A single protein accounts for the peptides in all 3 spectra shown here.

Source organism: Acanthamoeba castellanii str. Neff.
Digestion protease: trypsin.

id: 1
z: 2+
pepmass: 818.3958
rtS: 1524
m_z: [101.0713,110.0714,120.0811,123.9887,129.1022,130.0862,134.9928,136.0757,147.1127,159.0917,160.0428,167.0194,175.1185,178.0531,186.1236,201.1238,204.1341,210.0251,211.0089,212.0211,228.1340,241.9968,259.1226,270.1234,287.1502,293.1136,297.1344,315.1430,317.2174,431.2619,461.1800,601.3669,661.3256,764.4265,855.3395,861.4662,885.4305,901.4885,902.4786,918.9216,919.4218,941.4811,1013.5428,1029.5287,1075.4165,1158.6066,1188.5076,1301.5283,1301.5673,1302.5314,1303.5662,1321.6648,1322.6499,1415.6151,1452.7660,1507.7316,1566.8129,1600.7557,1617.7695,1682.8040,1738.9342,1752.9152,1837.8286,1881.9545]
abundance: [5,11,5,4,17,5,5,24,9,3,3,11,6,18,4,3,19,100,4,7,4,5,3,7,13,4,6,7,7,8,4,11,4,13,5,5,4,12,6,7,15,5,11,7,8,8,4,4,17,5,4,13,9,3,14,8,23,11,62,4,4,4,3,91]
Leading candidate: QWYEQHYGINLGK (prob. 0.99)
Labelled peaks: 101.0713 a1; 110.0714 Imm-H; 129.1022 y1-H2O; 130.0862 y1-NH3; 136.0757 Imm-Y; 147.1127 y1; 159.0917 Imm-W; 186.1236 y2-H2O; 204.1341 y2; 287.1502 a2; 297.1344 b2-H2O; 315.1430 b2; 317.2174 y3; 431.2619 y4; 461.1800 b3-NH3; 601.3669 y6; 661.3256 y11++; 764.4265 y7; 855.3395 b6-NH3; 901.4885 y8; 1075.4165 b8-NH3; 1158.6066 y10; 1188.5076 b9-NH3; 1301.5673 b10-H2O; 1321.6648 y11; 1507.7316 y12

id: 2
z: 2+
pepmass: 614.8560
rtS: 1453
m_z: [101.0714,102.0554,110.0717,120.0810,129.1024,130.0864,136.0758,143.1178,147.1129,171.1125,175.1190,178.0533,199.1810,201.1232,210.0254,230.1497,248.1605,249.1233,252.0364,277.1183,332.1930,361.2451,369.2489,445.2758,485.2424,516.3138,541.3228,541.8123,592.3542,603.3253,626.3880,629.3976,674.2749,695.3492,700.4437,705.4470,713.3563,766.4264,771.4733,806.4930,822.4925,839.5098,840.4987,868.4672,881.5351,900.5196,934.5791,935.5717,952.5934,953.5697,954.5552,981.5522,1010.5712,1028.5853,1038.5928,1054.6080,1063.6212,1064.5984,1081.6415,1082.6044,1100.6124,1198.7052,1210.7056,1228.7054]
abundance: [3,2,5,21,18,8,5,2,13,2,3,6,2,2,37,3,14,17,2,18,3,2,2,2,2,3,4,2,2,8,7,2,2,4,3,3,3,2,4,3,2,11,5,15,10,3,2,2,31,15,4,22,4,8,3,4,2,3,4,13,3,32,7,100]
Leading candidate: FELGRPPALTK (prob. 0.99)
Labelled peaks: 102.0554 Imm-E; 120.0810 Imm-F; 129.1024 y1-H2O; 130.0864 y1-NH3; 143.1178 internal LG-CO; 147.1129 y1; 171.1125 internal LG; 230.1497 y2-H2O; 248.1605 y2; 249.1233 a2; 277.1183 b2; 361.2451 y3; 541.3228 y10++; 603.3253 b5; 626.3880 y6; 839.5098 y8; 868.4672 b8; 934.5791 y9-H2O; 935.5717 y9-NH3; 952.5934 y9; 981.5522 b9; 1054.6080 a10; 1063.6212 y10-H2O; 1064.5984 b10-H2O; 1081.6415 y10; 1082.6044 b10; 1228.7054 precursor
Probably mixed in: EVGKGGGGAVQEAALALGQK, charge 3, m/z 614.00; its peaks: 332.1930 y3; 445.2758 y4; 516.3138 y5; 629.3976 y6; 713.3563 b9; 771.4733 y8; 900.5196 y9

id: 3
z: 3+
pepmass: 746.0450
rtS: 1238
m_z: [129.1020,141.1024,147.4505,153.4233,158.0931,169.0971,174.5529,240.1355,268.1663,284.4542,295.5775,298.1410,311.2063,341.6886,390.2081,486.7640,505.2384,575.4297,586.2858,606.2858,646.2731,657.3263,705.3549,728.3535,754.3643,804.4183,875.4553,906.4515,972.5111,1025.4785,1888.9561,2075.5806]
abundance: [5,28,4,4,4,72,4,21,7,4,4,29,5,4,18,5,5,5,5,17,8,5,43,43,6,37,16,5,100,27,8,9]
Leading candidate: KEGEAAAAPAEPAAPAVVTDNTR (prob. 0.99)
Labelled peaks: 141.1024 internal AP-CO; 158.0931 y1-NH3; 169.0971 internal AP; 240.1355 b2-H2O; 268.1663 internal PAV; 298.1410 b3-NH3; 390.2081 y3; 486.7640 y9++; 505.2384 y4; 586.2858 b6; 606.2858 y5; 657.3263 b7; 705.3549 y6; 728.3535 b8; 804.4183 y7; 875.4553 y8; 972.5111 y9; 1025.4785 b11

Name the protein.
40S ribosomal protein S8 (ACA1_288920, L8HJ08).

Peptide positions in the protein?
FELGRPPALTK (27-37), QWYEQHYGINLGK (111-123), KEGEAAAAPAEPAAPAVVTDNTR (162-184).

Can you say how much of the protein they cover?
Of the 250 residues in the protein, the peptides cover 47, or 19%.